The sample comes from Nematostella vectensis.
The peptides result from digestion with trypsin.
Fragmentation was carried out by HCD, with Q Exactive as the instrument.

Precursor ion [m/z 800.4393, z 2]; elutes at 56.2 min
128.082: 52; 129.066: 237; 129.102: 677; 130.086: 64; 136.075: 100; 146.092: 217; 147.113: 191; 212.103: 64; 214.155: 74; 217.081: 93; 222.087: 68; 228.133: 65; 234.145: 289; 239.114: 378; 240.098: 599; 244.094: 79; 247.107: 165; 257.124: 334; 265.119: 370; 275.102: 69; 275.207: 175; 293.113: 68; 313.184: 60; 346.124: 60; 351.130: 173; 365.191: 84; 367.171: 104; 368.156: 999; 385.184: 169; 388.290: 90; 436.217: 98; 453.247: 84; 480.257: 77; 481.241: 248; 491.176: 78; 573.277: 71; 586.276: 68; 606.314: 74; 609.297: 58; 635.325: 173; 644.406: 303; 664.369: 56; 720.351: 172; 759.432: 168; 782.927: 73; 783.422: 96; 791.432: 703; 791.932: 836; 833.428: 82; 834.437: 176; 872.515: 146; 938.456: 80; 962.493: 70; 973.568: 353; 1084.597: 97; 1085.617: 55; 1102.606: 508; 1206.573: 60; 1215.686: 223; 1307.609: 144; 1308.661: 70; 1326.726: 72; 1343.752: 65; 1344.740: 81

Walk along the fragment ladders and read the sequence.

The precursor, m/z 800.4393 with charge state 2+, has neutral mass 1598.864 Da.

Starting from water plus a proton (19.018), the y series reads from the C-terminus:
y1 147.113: +128.095 = K
y2 275.207: +128.094 = K
y3 388.290: +113.083 = L/I
y5 644.406: +256.116 = perhaps Q + Q
y6 759.432: +115.026 = D
y7 872.515: +113.083 = L/I
y8 973.568: +101.053 = T
y9 1102.606: +129.038 = E
y10 1215.686: +113.080 = L/I
y11 1343.752: +128.066 = Q
Delta mass, final y ion to intact peptide (MH+): 256.12 = perhaps Q + Q

b series (read from the N-terminus; start 1.007, a proton):
b2 257.124: +256.117 = perhaps Q + Q
b3 385.184: +128.060 = Q

Result: <256.117>QLETLD<256.116>LKK, incomplete where a mass is shown. Mass does not tell L from I, so L stands for either.

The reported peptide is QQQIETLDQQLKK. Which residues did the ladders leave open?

QQ weighs 256.117, for the gap of 256.117.
QQ weighs 256.117, for the gap of 256.116.
Total: 1598.863 Da calculated, 1598.864 Da from the precursor.

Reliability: high, 99%
Ion assignments: 147.11 = y1; 275.21 = y2; 388.29 = y3; 644.41 = y5; 759.43 = y6; 872.52 = y7; 973.57 = y8; 1102.61 = y9; 1215.69 = y10; 1343.75 = y11; 257.12 = b2; 385.18 = b3; 129.10 = y1-H2O; 130.09 = y1-NH3; 1084.60 = y9-H2O; 1326.73 = y11-NH3; 239.11 = b2-H2O; 240.10 = b2-NH3; 367.17 = b3-H2O; 368.16 = b3-NH3; 480.26 = b4-H2O; 481.24 = b4-NH3; 609.30 = b5-H2O; 938.46 = b8-H2O; 791.43 = precursor-H2O^2; 791.93 = precursor-NH3^2; 244.09 = int. DQ